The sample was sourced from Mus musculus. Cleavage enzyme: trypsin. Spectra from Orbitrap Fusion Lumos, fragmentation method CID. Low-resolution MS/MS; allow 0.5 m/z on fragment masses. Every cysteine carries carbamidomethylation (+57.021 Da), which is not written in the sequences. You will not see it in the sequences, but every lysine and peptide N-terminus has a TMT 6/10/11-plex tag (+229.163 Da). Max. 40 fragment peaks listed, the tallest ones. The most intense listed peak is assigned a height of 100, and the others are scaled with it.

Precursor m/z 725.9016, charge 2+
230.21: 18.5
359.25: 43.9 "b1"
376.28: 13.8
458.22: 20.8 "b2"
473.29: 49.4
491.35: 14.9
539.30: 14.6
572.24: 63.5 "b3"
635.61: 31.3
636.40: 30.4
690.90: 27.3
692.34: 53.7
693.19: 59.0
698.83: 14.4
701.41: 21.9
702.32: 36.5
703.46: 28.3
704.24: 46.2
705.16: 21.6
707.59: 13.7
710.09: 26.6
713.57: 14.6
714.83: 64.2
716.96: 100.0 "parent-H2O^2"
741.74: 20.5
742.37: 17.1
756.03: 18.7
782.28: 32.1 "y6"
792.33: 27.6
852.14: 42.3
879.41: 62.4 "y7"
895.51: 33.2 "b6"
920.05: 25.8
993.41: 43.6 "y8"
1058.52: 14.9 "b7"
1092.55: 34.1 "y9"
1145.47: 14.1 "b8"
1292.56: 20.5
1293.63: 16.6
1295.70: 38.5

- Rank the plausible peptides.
  EVNPLLYSMR 99%

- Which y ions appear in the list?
  y6, y7, y8 and y9.

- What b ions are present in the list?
  b1, b2, b3, b6, b7 and b8.